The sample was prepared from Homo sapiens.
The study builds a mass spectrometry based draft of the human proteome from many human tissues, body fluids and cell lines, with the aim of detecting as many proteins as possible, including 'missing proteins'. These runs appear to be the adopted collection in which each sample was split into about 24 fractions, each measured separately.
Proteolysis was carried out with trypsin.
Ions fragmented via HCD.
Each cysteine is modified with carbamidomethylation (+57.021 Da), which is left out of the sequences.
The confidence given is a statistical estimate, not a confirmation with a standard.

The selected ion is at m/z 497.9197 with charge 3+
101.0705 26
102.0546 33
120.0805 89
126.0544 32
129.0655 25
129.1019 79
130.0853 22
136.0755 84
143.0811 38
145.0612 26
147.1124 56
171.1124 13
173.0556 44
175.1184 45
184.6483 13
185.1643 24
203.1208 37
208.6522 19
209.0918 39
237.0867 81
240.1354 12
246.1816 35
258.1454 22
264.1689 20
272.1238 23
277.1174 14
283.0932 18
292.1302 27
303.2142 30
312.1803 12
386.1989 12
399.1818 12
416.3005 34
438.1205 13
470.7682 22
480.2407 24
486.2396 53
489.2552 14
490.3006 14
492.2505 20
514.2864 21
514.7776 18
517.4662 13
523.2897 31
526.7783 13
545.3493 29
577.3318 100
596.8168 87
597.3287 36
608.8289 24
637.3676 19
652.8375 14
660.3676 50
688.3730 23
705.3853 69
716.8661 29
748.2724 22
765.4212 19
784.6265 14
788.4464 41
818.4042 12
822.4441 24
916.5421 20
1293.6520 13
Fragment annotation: {"175.1184": "y1 +R", "303.2142": "y2 +K", "416.3005": "y3 +L", "208.6522": "y3++", "545.3493": "y4 +E", "660.3676": "y5 +D", "523.2897": "y8++ +EKQ", "596.8168": "y9++ +F", "264.1689": "y4-H2O++", "386.1989": "y6-NH3++", "514.2864": "y8-H2O++", "514.7776": "y8-NH3++", "652.8375": "y10-NH3++", "283.0932": "b2-NH3", "143.0811": "a1", "272.1238": "a2", "492.2505": "precursor-NH3+++", "101.0705": "imm. Q", "102.0546": "imm. E", "120.0805": "imm. F"}
Likeliest peptide: [Acetyl]-QEFEKQDELKR
Probability correct: 0.99
Modified residues: acetylation on the N-terminus | Formula: C64H102N18O23 | Residues whose order the peaks leave open: Q1-E2, E4-Q6